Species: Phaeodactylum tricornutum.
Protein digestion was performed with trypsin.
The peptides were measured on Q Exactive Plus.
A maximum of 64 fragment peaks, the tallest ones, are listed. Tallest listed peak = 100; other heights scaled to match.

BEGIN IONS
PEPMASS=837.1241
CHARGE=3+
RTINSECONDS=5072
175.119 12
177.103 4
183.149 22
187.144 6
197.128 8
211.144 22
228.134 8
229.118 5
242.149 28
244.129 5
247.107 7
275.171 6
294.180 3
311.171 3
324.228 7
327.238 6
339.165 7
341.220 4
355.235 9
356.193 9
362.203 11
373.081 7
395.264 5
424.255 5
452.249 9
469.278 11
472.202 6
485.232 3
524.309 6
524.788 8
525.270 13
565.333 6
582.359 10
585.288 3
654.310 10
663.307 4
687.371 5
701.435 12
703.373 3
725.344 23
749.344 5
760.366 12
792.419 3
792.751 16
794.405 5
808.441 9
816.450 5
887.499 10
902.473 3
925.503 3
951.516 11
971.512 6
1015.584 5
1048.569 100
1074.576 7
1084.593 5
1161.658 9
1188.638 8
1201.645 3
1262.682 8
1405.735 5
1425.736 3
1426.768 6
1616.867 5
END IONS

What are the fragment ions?
275.171	y3+ +GAK
362.203	y4+ +S
525.270	y5+ +Y
654.310	y6+ +E
725.344	y7+ +A
951.516	y9+ +LL
1048.569	y10+ +P
524.788	y10++
1161.658	y11+ +L
1262.682	y12+ +T
1425.736	y13+ +Y
242.149	b3+ +GAI
355.235	b4+ +I
469.278	b5+ +N
582.359	b6+ +I
971.512	b11+
1084.593	b12+ +L
452.249	b5-NH3+
565.333	b6-NH3+
327.238	a4+
183.149	internal LP-CO
211.144	internal LP
228.134	internal IN
324.228	internal LPL
341.220	internal IIN
395.264	internal PLLA
524.309	internal PLLAE
687.371	internal PLLAEY

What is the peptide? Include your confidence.
GAIINISSGSALYTLPLLAEYSGAK
Confidence: very strong

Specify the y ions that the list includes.
y3, y4, y5, y6, y7, y9, y10, y11, y12 and y13.

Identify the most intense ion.
The signal at m/z 1048.569 is annotated y10+: the last 10 residues (PLLAEYSGAK), charge 1+.

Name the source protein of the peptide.
Uncharacterized protein (PTTT1_LOCUS27385, A0A8J9X7Q4), residues 153 to 177.

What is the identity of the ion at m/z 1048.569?
m/z 1048.569 represents y10+, namely the last 10 residues (PLLAEYSGAK), charge 1+.